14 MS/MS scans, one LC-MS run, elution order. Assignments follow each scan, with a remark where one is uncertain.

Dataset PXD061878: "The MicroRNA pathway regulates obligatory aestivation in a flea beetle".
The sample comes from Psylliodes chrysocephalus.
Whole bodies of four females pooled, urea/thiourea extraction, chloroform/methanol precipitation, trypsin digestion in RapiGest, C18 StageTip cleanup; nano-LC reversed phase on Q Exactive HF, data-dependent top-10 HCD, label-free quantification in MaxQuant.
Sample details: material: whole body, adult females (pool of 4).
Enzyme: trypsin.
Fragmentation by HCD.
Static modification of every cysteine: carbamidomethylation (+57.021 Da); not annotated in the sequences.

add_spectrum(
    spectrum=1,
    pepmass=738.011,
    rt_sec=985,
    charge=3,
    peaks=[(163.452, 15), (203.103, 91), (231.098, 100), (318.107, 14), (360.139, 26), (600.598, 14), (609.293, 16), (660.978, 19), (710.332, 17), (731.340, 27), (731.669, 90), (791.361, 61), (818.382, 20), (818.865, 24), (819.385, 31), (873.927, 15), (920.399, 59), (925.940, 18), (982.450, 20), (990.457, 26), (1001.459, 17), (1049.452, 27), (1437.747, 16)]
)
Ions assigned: [(791.361, "y7"), (1049.452, "y9"), (818.382, "y14^2+"), (925.940, "y16^2+"), (990.457, "y17^2+"), (231.098, "b2"), (360.139, "b3"), (920.399, "b8"), (710.332, "b12^2+"), (873.927, "y15-17^2+"), (203.103, "a2"), (731.340, "parent-18^3+"), (731.669, "parent-17^3+")]
Shortlist:
- TEESKSEEKLEESSMTHTK picked at isotope +2 [strong]
Calculated mass: 2209.0056 Da
Matched intensity: 76%
Neutral mass: 2211.011 Da (M+2 peak)

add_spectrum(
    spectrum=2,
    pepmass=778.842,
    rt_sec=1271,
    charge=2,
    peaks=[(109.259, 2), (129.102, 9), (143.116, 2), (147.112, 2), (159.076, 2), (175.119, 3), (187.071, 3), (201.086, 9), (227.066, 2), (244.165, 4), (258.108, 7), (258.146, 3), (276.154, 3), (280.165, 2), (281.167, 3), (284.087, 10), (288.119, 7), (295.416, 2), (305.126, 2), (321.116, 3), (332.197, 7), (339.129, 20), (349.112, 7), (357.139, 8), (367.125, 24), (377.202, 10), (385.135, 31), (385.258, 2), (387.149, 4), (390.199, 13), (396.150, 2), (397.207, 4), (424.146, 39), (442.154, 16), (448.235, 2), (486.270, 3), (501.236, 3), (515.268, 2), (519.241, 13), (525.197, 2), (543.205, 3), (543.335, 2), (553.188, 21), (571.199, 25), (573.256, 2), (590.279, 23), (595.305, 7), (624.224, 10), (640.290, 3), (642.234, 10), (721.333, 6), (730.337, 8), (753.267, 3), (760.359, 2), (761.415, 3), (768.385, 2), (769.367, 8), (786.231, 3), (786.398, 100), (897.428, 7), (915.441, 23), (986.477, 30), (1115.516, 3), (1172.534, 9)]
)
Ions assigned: [(147.112, "y1"), (276.154, "y2"), (390.199, "y3"), (519.241, "y4"), (590.279, "y5"), (786.398, "y7"), (915.441, "y8"), (986.477, "y9"), (1115.516, "y10"), (1172.534, "y11"), (227.066, "b2"), (284.087, "b3"), (385.135, "b4"), (442.154, "b5"), (571.199, "b6"), (642.234, "b7"), (129.102, "y1-18"), (258.146, "y2-18"), (501.236, "y4-18"), (573.256, "y5-17"), (768.385, "y7-18"), (769.367, "y7-17"), (897.428, "y8-18"), (367.125, "b4-18"), (424.146, "b5-18"), (553.188, "b6-18"), (624.224, "b7-18"), (753.267, "b8-18"), (357.139, "a4"), (543.205, "a6"), (159.076, "int. GT"), (187.071, "int. GE"), (201.086, "int. EA"), (258.108, "int. GEA"), (288.119, "int. TGE"), (387.149, "int. GEAE"), (397.207, "int. AEPV"), (640.290, "int. PVAENE")]
Shortlist:
- EN(-nh3)GTGEAEPVAENEK [moderate]
Neutral mass: 1555.669 Da

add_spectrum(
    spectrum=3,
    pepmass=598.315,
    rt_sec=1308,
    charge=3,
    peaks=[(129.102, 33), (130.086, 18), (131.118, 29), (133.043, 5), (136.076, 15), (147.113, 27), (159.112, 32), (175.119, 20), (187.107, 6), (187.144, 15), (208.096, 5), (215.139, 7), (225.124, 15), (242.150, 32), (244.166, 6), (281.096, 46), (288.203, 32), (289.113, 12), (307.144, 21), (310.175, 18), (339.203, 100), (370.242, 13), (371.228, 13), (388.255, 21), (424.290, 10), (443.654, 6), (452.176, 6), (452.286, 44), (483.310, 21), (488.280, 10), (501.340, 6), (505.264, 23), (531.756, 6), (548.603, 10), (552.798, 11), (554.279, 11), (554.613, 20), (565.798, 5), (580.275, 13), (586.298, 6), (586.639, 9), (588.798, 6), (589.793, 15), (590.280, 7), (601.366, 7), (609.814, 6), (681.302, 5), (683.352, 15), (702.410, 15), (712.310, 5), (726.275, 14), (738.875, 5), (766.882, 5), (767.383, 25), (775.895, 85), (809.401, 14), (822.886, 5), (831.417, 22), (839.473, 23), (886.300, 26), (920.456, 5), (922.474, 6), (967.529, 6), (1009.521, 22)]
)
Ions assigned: [(175.119, "y1"), (288.203, "y2"), (488.280, "y4"), (601.366, "y5"), (702.410, "y6"), (839.473, "y7"), (967.529, "y8"), (552.798, "y9^2+"), (609.814, "y10^2+"), (683.352, "y11^2+"), (775.895, "y13^2+"), (242.150, "b2"), (809.401, "b14^2+"), (738.875, "y12-17^2+"), (766.882, "y13-18^2+"), (767.383, "y13-17^2+"), (831.417, "y14-17^2+"), (225.124, "b2-17")]
Shortlist:
- LQGQFNHQHTIAEIR picked at isotope +1 [very strong]
Calculated mass: 1790.9176 Da
Matched intensity: 32%
Neutral mass: 1791.923 Da (M+1 peak)

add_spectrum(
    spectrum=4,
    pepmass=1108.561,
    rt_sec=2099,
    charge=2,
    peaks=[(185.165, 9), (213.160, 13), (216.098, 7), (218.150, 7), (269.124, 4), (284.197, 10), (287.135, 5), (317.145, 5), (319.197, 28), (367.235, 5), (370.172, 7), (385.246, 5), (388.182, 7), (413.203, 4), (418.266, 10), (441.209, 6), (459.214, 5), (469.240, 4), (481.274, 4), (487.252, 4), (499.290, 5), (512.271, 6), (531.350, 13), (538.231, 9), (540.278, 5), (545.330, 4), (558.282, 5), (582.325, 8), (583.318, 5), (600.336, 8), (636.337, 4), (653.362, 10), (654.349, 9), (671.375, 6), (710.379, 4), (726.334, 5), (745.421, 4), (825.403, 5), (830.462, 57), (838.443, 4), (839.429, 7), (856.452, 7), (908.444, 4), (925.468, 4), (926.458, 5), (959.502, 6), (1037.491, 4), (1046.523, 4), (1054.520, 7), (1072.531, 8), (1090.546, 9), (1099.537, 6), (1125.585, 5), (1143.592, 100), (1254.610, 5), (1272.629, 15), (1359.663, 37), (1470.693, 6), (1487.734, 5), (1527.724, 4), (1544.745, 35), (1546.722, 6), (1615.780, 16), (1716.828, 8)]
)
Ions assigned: [(218.150, "y2"), (319.197, "y3"), (418.266, "y4"), (531.350, "y5"), (830.462, "y8"), (959.502, "y9"), (1143.592, "y11"), (1272.629, "y12"), (1359.663, "y13"), (1487.734, "y14"), (1544.745, "y15"), (1615.780, "y16"), (1716.828, "y17"), (213.160, "b2"), (284.197, "b3"), (385.246, "b4"), (499.290, "b5"), (600.336, "b6"), (671.375, "b7"), (856.452, "b9"), (1072.531, "b11"), (1125.585, "y11-18"), (1254.610, "y12-18"), (1470.693, "y14-17"), (1527.724, "y15-17"), (367.235, "b4-18"), (481.274, "b5-18"), (582.325, "b6-18"), (653.362, "b7-18"), (654.349, "b7-17"), (710.379, "b8-18"), (838.443, "b9-18"), (839.429, "b9-17"), (925.468, "b10-18"), (926.458, "b10-17"), (1054.520, "b11-18"), (185.165, "a2"), (1099.537, "parent-17^2+"), (216.098, "int. TN"), (269.124, "int. ATN-18"), (287.135, "int. ATN"), (317.145, "int. TNT"), (388.182, "int. ATNT"), (413.203, "int. PSDL"), (512.271, "int. PSDLV")]
Shortlist:
- VIATNTAGQSEPSEPSDLVTAK picked at isotope +1 [very strong]
Calculated mass: 2214.1016 Da
Matched intensity: 85%
Neutral mass: 2215.107 Da (M+1 peak)

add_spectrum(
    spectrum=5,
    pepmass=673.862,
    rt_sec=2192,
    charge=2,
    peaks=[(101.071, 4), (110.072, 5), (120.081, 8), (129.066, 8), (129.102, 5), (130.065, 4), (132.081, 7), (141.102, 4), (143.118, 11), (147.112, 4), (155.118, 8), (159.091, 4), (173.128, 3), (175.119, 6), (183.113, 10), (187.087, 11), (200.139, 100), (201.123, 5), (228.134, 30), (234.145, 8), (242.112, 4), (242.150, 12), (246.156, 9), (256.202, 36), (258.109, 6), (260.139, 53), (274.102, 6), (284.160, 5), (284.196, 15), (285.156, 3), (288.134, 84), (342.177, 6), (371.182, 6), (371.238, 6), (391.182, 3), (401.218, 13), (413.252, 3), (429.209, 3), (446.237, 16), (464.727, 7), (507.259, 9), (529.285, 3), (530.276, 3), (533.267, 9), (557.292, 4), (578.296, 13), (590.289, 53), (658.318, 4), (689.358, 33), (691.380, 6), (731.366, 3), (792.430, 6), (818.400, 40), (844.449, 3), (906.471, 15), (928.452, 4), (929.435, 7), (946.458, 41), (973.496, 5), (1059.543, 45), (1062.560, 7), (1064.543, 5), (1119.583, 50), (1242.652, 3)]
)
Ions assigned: [(147.112, "y1"), (234.145, "y2"), (507.259, "y4"), (578.296, "y5"), (691.380, "y6"), (792.430, "y7"), (906.471, "y8"), (1062.560, "y10"), (1119.583, "y11"), (228.134, "b2"), (285.156, "b3"), (342.177, "b4"), (129.102, "y1-18"), (200.139, "a2")]
Shortlist:
- NIGGVNTLACISK [very strong]
Calculated mass: 1345.7024 Da
Matched intensity: 29%
Neutral mass: 1345.709 Da

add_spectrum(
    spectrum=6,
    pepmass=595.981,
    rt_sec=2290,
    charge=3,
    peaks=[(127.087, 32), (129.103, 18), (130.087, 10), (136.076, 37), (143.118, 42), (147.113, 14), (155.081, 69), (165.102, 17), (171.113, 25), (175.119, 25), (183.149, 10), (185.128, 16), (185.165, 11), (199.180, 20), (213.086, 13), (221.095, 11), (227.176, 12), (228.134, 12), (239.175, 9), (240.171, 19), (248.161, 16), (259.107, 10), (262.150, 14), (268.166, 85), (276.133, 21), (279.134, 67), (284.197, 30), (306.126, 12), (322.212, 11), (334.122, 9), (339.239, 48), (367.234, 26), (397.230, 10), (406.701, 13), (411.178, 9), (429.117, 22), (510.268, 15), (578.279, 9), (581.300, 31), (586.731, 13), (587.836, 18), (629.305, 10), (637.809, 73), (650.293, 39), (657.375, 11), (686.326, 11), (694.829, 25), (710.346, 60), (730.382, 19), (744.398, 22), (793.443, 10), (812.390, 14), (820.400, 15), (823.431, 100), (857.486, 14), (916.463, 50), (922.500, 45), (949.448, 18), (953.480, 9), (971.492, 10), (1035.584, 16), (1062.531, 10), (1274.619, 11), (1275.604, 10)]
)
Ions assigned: [(147.113, "y1"), (248.161, "y2"), (820.400, "y7"), (949.448, "y8"), (1062.531, "y9"), (1274.619, "y11"), (637.809, "y11^2+"), (694.829, "y12^2+"), (171.113, "b2"), (284.197, "b3"), (129.103, "y1-18"), (130.087, "y1-17"), (143.118, "a2")]
Shortlist:
- GLLLNPDLEDEKAETK picked at isotope +1 [very strong]
Calculated mass: 1783.9204 Da
Matched intensity: 20%
Neutral mass: 1784.921 Da (M+1 peak)

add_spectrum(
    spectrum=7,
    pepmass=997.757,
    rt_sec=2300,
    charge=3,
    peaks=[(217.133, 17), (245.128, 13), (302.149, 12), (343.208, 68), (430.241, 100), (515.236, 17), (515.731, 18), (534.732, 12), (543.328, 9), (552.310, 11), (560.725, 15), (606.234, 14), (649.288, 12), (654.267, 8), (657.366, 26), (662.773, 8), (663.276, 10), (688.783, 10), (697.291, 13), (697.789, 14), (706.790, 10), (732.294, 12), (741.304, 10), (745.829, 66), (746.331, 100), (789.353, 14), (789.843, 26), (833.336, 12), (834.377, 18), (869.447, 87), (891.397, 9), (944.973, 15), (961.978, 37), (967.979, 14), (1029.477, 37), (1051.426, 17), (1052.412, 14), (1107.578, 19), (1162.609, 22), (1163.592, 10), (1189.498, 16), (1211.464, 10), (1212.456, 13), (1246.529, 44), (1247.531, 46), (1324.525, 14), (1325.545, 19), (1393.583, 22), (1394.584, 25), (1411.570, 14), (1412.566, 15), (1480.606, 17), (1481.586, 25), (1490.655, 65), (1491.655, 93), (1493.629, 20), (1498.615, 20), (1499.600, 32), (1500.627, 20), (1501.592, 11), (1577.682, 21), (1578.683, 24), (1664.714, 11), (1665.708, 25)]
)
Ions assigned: [(343.208, "y3"), (430.241, "y4"), (543.328, "y5"), (657.366, "y6"), (869.447, "y8"), (1029.477, "y9"), (515.236, "y9^2+"), (1189.498, "y10"), (1246.529, "y11"), (1393.583, "y12"), (697.291, "y12^2+"), (1490.655, "y13"), (745.829, "y13^2+"), (1577.682, "y14"), (789.353, "y14^2+"), (1664.714, "y15"), (834.377, "b9"), (891.397, "b10"), (1051.426, "b11"), (1211.464, "b12"), (606.234, "b12^2+"), (1324.525, "b13"), (662.773, "b13^2+"), (1411.570, "b14"), (1498.615, "b15"), (688.783, "y12-17^2+"), (1480.606, "b15-18"), (217.133, "int. PF-28"), (245.128, "int. PF"), (302.149, "int. PFG"), (663.276, "b13^2+ isotope"), (697.789, "y12^2+ isotope"), (746.331, "y13^2+ isotope"), (1247.531, "y11 isotope"), (1394.584, "y12 isotope"), (1412.566, "b14 isotope"), (1491.655, "y13 isotope"), (1578.683, "y14 isotope"), (1665.708, "y15 isotope")]
Shortlist:
- TPAHGPSGEGCCLSSPFGCCPDNISPAR picked at isotope +3 [very strong]
Calculated mass: 2987.2419 Da
Matched intensity: 74%
Neutral mass: 2990.249 Da (M+3 peak)

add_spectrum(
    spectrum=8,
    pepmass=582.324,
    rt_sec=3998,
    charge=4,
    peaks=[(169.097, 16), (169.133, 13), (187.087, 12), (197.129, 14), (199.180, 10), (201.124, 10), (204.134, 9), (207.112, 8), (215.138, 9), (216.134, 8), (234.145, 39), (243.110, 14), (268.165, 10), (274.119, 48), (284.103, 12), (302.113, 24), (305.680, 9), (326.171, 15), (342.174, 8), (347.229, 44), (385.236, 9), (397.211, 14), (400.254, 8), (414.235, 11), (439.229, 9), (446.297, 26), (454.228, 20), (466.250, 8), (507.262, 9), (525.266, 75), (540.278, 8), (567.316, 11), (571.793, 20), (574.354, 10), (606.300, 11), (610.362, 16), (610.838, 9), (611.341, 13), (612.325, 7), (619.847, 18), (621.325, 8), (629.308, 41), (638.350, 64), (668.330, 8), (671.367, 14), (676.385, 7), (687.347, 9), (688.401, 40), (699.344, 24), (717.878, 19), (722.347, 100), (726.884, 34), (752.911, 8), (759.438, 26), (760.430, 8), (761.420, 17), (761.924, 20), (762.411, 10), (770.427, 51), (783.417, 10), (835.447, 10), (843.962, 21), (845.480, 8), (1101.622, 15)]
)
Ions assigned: [(234.145, "y2"), (347.229, "y3"), (446.297, "y4"), (574.354, "y5"), (688.401, "y6"), (759.438, "y7"), (1101.622, "y10"), (619.847, "y11^2+"), (676.385, "y12^2+"), (770.427, "y14^2+"), (843.962, "y15^2+"), (169.097, "b2"), (268.165, "b3"), (397.211, "b4"), (525.266, "b5"), (638.350, "b6"), (612.325, "b11^2+"), (726.884, "b13^2+"), (783.417, "b14^2+"), (216.134, "y2-18"), (215.138, "y4-17^2+"), (671.367, "y6-17"), (610.838, "y11-18^2+"), (611.341, "y11-17^2+"), (761.420, "y14-18^2+"), (761.924, "y14-17^2+"), (835.447, "y15-17^2+"), (507.262, "b5-18"), (621.325, "b6-17"), (717.878, "b13-18^2+"), (169.133, "int. PV-28"), (197.129, "int. PV"), (201.124, "int. LS"), (243.110, "int. NQ"), (326.171, "int. PVE"), (342.174, "int. NQV"), (414.235, "int. TQIA"), (439.229, "int. STIH"), (454.228, "int. PVEQ"), (567.316, "int. PVEQI")]
Shortlist:
- APVEQIFSTIHTQIANQVLSK picked at isotope +2 [very strong]
Calculated mass: 2323.2536 Da
Matched intensity: 65%
Neutral mass: 2325.267 Da (M+2 peak)

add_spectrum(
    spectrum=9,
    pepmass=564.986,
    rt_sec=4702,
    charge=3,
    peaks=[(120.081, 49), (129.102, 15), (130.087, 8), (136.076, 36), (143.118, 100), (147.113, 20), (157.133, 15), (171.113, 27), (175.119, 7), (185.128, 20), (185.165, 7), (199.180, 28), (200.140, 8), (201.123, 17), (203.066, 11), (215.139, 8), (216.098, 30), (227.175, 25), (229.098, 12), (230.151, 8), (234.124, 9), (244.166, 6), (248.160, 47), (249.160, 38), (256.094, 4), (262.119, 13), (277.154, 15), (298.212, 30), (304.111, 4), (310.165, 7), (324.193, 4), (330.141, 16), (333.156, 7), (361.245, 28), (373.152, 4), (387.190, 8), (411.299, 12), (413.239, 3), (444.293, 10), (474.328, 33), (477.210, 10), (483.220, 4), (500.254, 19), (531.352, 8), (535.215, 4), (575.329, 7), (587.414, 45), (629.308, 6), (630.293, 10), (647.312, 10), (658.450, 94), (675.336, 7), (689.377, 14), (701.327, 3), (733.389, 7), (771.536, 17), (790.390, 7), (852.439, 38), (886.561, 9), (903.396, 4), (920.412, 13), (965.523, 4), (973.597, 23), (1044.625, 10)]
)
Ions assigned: [(147.113, "y1"), (248.160, "y2"), (361.245, "y3"), (474.328, "y4"), (587.414, "y5"), (658.450, "y6"), (771.536, "y7"), (886.561, "y8"), (973.597, "y9"), (1044.625, "y10"), (171.113, "b2"), (647.312, "b6"), (920.412, "b9"), (129.102, "y1-18"), (130.087, "y1-17"), (483.220, "b5-17"), (629.308, "b6-18"), (630.293, "b6-17"), (701.327, "b7-17"), (143.118, "a2"), (230.151, "a3"), (157.133, "int. IA-28"), (185.128, "int. IA"), (199.180, "int. LL-28"), (201.123, "int. IS"), (203.066, "int. SD"), (215.139, "int. IT"), (216.098, "int. SQ"), (227.175, "int. LL"), (234.124, "int. NF-28"), (262.119, "int. NF"), (298.212, "int. IAL"), (330.141, "int. SQN"), (333.156, "int. NFA"), (387.190, "int. ASDI"), (411.299, "int. IALL"), (413.239, "int. DIAL"), (477.210, "int. SQNF"), (120.081, "imm(F)")]
Shortlist:
- GISQNFASDIALLITK picked at isotope +2 [very strong]
Calculated mass: 1689.9301 Da
Matched intensity: 75%
Neutral mass: 1691.936 Da (M+2 peak)

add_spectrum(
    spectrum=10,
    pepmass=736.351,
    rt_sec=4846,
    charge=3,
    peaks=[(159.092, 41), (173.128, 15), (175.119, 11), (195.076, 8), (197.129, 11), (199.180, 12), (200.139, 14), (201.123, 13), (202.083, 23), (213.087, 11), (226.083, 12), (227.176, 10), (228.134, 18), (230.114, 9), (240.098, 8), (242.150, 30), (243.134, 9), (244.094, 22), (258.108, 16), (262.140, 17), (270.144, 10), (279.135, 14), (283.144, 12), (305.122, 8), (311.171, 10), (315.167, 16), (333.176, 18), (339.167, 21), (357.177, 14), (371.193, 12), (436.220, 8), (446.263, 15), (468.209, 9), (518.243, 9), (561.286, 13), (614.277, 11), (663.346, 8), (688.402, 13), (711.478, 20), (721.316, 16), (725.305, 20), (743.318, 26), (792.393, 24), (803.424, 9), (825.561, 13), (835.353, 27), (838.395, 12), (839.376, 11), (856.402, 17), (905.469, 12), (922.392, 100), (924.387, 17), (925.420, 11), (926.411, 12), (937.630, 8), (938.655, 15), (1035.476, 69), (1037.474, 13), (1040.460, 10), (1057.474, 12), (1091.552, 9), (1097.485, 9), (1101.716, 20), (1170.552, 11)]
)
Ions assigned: [(262.140, "y2"), (333.176, "y3"), (446.263, "y4"), (561.286, "y5"), (721.316, "y6"), (835.353, "y7"), (922.392, "y8"), (1035.476, "y9"), (518.243, "y9^2+"), (244.094, "b2"), (357.177, "b3"), (614.277, "b5"), (743.318, "b6"), (856.402, "b7"), (1057.474, "b9"), (1170.552, "b10"), (315.167, "y3-18"), (226.083, "b2-18"), (339.167, "b3-18"), (468.209, "b4-18"), (725.305, "b6-18"), (838.395, "b7-18"), (839.376, "b7-17"), (925.420, "b8-18"), (926.411, "b8-17"), (1040.460, "b9-17"), (173.128, "int. IS-28"), (199.180, "int. IL-28"), (200.139, "int. NL-28"), (201.123, "int. IS"), (202.083, "int. SN"), (227.176, "int. IL"), (228.134, "int. NL"), (230.114, "int. EQ-28"), (240.098, "int. EQ-18"), (243.134, "int. LE"), (258.108, "int. EQ"), (371.193, "int. LEQ")]
Shortlist:
- ENLEQEISNILSNCDLADK picked at isotope +2 [very strong]
Calculated mass: 2204.0267 Da
Matched intensity: 65%
Neutral mass: 2206.031 Da (M+2 peak)

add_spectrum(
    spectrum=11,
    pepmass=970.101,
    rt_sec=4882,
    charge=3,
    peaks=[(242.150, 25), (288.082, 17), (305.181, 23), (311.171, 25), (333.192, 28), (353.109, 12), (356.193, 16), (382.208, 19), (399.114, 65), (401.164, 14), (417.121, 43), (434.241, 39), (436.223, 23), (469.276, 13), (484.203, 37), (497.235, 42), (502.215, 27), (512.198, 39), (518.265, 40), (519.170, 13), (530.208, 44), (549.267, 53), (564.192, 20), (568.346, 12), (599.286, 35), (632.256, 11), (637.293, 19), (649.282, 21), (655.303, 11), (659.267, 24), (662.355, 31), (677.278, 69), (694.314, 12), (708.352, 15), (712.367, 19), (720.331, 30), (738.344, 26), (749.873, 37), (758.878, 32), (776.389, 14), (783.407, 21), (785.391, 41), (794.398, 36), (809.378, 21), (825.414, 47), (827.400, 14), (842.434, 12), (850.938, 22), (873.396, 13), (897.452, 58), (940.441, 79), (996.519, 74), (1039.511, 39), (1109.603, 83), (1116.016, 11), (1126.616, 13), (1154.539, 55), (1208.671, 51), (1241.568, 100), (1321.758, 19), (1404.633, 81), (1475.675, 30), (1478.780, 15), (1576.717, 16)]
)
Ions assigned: [(333.192, "y2"), (434.241, "y3"), (549.267, "y4"), (662.355, "y5"), (825.414, "y6"), (940.441, "y7"), (1039.511, "y8"), (1154.539, "y9"), (1241.568, "y10"), (1404.633, "y11"), (1475.675, "y12"), (738.344, "y12^2+"), (1576.717, "y13"), (1116.016, "y20^2+"), (417.121, "b4"), (530.208, "b5"), (677.278, "b6"), (873.396, "b8"), (399.114, "b4-18"), (512.198, "b5-18"), (659.267, "b6-18"), (502.215, "a5"), (649.282, "a6"), (288.082, "int. DGD"), (311.171, "int. PVN"), (382.208, "int. PVNA"), (401.164, "int. DGDI"), (497.235, "int. PVNAD")]
Shortlist:
- EDGDIFPVNADGTTAYSDVDYLDTWK picked at isotope +1 [very strong]
Calculated mass: 2906.2770 Da
Matched intensity: 54%
Neutral mass: 2907.281 Da (M+1 peak)

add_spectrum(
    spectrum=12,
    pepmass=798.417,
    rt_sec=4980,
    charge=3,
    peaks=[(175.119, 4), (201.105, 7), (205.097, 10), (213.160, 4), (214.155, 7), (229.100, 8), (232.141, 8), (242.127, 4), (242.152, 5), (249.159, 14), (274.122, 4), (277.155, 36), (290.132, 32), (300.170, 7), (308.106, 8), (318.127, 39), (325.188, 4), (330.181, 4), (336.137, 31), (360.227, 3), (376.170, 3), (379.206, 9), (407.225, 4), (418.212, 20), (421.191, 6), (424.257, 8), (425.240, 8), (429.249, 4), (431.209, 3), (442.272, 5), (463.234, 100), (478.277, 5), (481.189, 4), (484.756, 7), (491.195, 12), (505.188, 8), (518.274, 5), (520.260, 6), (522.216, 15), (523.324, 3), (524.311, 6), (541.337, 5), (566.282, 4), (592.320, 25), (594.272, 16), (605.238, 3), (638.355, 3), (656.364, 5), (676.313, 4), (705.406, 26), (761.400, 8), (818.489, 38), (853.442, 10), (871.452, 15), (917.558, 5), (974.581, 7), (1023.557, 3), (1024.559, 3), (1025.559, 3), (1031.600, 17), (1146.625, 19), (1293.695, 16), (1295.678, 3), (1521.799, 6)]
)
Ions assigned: [(175.119, "y1"), (232.141, "y2"), (379.206, "y3"), (478.277, "y4"), (592.320, "y5"), (705.406, "y6"), (818.489, "y7"), (917.558, "y8"), (974.581, "y9"), (1031.600, "y10"), (1146.625, "y11"), (1293.695, "y12"), (1521.799, "y14"), (761.400, "y14^2+"), (242.152, "b2"), (442.272, "b4"), (541.337, "b5"), (656.364, "b6"), (871.452, "b8"), (325.188, "b3-18"), (424.257, "b4-18"), (425.240, "b4-17"), (523.324, "b5-18"), (524.311, "b5-17"), (638.355, "b6-18"), (853.442, "b8-18"), (214.155, "a2"), (376.170, "int. PMF"), (418.212, "int. NVFG"), (491.195, "int. PMFD"), (605.238, "int. PMFDGG")]
Shortlist:
- QITVVDSQPMFDGGVLINVFGR picked at isotope +1 [very strong]
Calculated mass: 2391.2257 Da
Matched intensity: 44%
Neutral mass: 2392.229 Da (M+1 peak)

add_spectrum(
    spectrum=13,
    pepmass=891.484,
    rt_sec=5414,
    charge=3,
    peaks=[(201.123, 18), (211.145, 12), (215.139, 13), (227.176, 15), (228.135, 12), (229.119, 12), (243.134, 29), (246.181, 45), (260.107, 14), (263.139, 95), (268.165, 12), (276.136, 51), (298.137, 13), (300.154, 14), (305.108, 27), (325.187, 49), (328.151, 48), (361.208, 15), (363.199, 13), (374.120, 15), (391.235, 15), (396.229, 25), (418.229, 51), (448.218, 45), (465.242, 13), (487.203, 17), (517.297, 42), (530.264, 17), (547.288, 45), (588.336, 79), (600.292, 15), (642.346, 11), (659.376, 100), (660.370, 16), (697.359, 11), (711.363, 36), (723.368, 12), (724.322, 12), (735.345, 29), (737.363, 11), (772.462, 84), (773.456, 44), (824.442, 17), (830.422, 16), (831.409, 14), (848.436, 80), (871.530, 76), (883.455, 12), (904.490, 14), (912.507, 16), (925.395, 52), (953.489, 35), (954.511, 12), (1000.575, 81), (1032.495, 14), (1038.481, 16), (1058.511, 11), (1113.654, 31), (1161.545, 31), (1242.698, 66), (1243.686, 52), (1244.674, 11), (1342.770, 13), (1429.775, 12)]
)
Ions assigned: [(246.181, "y2"), (361.208, "y3"), (418.229, "y4"), (517.297, "y5"), (588.336, "y6"), (659.376, "y7"), (772.462, "y8"), (871.530, "y9"), (1000.575, "y10"), (1113.654, "y11"), (1242.698, "y12"), (912.507, "y18^2+"), (448.218, "b4"), (547.288, "b5"), (735.345, "b7"), (848.436, "b8"), (1429.775, "b14"), (642.346, "y7-17"), (530.264, "b5-17"), (830.422, "b8-18"), (831.409, "b8-17"), (201.123, "int. VE-28"), (211.145, "int. LP"), (215.139, "int. EI-28"), (228.135, "int. QV"), (229.119, "int. VE"), (243.134, "int. EI"), (276.136, "int. FQ"), (325.187, "int. PLN")]
Shortlist:
- TAFQVGMLPLNASVEIEVIAAVGDVK picked at isotope +1 [very strong]
Calculated mass: 2670.4302 Da
Matched intensity: 59%
Neutral mass: 2671.430 Da (M+1 peak)

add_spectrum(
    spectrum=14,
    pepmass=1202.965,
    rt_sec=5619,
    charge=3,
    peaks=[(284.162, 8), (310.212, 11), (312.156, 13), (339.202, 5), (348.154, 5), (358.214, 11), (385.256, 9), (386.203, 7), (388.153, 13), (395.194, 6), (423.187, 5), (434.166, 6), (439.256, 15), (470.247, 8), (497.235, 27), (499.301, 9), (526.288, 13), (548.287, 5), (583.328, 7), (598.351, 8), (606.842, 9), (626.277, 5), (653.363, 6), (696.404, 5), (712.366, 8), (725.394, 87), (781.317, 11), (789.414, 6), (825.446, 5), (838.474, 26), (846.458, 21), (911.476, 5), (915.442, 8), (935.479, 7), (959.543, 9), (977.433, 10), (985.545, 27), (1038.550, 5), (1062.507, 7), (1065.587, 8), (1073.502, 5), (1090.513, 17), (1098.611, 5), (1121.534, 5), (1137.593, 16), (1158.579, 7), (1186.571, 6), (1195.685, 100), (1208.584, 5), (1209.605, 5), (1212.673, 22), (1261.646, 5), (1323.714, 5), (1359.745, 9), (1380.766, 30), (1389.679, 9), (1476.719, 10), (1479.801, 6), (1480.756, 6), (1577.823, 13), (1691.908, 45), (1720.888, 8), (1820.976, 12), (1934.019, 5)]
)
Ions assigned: [(385.256, "y3"), (499.301, "y4"), (725.394, "y6"), (838.474, "y7"), (985.545, "y8"), (1098.611, "y9"), (1195.685, "y10"), (598.351, "y10^2+"), (1380.766, "y12"), (1691.908, "y15"), (846.458, "y15^2+"), (1820.976, "y16"), (1934.019, "y17"), (1065.587, "y19^2+"), (348.154, "b3"), (781.317, "b7"), (977.433, "b9"), (1090.513, "b10"), (1389.679, "b12"), (1476.719, "b13"), (653.363, "y11-18^2+"), (1577.823, "y14-17"), (789.414, "y14-17^2+"), (1720.888, "y31-18^2+"), (1073.502, "b10-17"), (1186.571, "b11-17"), (284.162, "int. SPV"), (310.212, "int. PVL"), (312.156, "int. DPV"), (339.202, "int. QPI"), (358.214, "int. PIF"), (434.166, "int. FGND"), (439.256, "int. PVIE"), (497.235, "int. PDVGQ"), (696.404, "int. PVLIWS")]
Shortlist:
- FAEFGNDPVLIWSPVIEPDVGQPIFLPENPIR picked at isotope +1 [very strong]
Calculated mass: 3604.8606 Da
Matched intensity: 73%
Neutral mass: 3605.873 Da (M+1 peak)